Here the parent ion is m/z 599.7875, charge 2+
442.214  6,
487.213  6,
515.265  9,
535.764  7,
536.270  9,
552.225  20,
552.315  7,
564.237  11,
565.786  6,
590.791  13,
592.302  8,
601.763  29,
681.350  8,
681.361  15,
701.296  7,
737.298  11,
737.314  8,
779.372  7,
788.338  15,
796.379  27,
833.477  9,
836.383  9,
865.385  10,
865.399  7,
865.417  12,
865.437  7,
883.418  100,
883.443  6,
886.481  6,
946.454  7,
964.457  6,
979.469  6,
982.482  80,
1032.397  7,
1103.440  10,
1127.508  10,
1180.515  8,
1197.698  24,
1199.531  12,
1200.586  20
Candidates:
  SEVSDENKYK: high, 99%
Modified residues: none; Monoisotopic mass: 1197.5513 Da; Backbone bonds with an ion: 5 of 9; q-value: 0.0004; Order not fixed by the main ion series: S1-E2, N7-K10
What each peak is: 552.315 y4, 681.361 y5, 796.379 y6, 883.418 y7, 442.214 y7^2, 982.482 y8, 779.372 y6-NH3, 865.399 y7-H2O, 964.457 y8-H2O, 487.213 int. DENK

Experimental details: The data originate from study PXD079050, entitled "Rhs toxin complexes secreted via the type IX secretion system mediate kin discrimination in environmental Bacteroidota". Sample origin: Chryseobacterium nematophagum. Proteins were digested with trypsin. Acquisition instrument: timsTOF HT.